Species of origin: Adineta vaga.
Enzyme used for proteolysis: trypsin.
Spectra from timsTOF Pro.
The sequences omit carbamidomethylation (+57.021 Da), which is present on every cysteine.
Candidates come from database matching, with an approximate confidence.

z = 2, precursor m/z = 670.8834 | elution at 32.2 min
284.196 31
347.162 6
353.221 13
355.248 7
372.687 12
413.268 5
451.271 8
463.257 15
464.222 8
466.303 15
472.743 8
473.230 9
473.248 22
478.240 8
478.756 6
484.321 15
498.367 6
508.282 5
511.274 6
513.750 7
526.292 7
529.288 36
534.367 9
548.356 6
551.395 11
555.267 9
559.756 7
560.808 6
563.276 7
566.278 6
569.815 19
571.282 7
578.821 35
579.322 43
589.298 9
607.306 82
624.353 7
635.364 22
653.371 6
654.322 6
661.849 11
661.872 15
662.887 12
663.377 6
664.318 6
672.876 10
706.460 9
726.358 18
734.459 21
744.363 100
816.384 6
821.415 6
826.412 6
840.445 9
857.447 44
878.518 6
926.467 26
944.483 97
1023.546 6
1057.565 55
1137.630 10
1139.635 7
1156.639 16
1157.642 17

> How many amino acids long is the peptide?
Residue count: 14.

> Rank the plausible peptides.
ALVLSLHGSTGTGK
ID confidence: 0.99

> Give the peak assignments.
463.257: y5; 607.306: y7; 744.363: y8; 372.687: y8^2+; 857.447: y9; 944.483: y10; 472.743: y10^2+; 1057.565: y11; 529.288: y11^2+; 1156.639: y12; 578.821: y12^2+; 635.364: y13^2+; 284.196: b3; 484.321: b5; 734.459: b7; 878.518: b9; 1137.630: b12; 589.298: y7-18; 726.358: y8-18; 926.467: y10-18; 569.815: y12-18^2+; 466.303: b5-18; 706.460: a7; 661.872: precursor-18^2+; 451.271: int LSLH; 579.322: y12^2+ M+1; 1157.642: y12 M+1

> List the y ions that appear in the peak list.
y5, y7, y8, y9, y10, y11, y12 and y13.

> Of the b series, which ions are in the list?
b3, b5, b7, b9 and b12.

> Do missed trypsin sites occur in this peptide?
Missed cleavages: none.